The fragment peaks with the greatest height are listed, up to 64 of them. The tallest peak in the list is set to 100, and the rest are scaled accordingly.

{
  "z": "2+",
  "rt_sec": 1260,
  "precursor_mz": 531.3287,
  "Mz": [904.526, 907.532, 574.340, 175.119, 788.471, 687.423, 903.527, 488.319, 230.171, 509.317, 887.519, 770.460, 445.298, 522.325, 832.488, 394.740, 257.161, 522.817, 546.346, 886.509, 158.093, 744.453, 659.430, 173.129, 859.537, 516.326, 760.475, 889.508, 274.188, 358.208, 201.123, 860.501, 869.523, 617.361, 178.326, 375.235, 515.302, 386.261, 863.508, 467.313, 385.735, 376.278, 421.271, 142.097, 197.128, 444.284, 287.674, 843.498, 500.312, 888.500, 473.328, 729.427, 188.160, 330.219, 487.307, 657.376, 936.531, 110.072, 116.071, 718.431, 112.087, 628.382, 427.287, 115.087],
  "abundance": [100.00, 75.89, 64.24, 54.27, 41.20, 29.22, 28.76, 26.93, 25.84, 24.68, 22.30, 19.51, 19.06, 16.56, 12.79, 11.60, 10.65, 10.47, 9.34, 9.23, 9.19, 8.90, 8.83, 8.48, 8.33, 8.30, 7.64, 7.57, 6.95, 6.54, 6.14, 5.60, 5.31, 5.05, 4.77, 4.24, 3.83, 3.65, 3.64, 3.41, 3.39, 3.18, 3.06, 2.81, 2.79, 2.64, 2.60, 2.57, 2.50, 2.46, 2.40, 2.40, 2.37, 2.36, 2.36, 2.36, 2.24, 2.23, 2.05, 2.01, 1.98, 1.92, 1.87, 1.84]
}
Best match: SK[TMT6plex]EITVR
P(correct): 98%
Calculated mass: 1060.6443 Da | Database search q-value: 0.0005 | Protein match: Probable ATP-dependent RNA helicase DDX5 (DDX5, P17844) | Location: 79-85 | Observed mass: 1060.643 Da | Order taken from the database: S1-K2
Fragment annotation: b3+ = 574.340, y1+ = 175.119, b5+ = 788.471, b4+ = 687.423, y4+ = 488.319, whole tag = 230.171, b5-H2O+ = 770.460, b2+ = 445.298, precursor-H2O++ = 522.325, b5++ = 394.740, y2-NH3+ = 257.161, precursor-NH3++ = 522.817, a3+ = 546.346, y1-NH3+ = 158.093, a4+ = 659.430, internal TV-CO = 173.129, a5+ = 760.475, y2+ = 274.188, y3-NH3+ = 358.208, internal TV = 201.123, b6-H2O+ = 869.523, y5+ = 617.361, y3+ = 375.235, b5-H2O++ = 385.735, internal K[TMT6plex]E = 487.307, Imm-R-NH3 = 112.087, b2-H2O+ = 427.287

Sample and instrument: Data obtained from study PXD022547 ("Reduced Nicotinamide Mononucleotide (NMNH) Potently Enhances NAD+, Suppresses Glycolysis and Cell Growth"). Species of origin: Homo sapiens. Sample conditions: material: cultured cells. The protease used was trypsin. Measured on Orbitrap Fusion Lumos (HCD).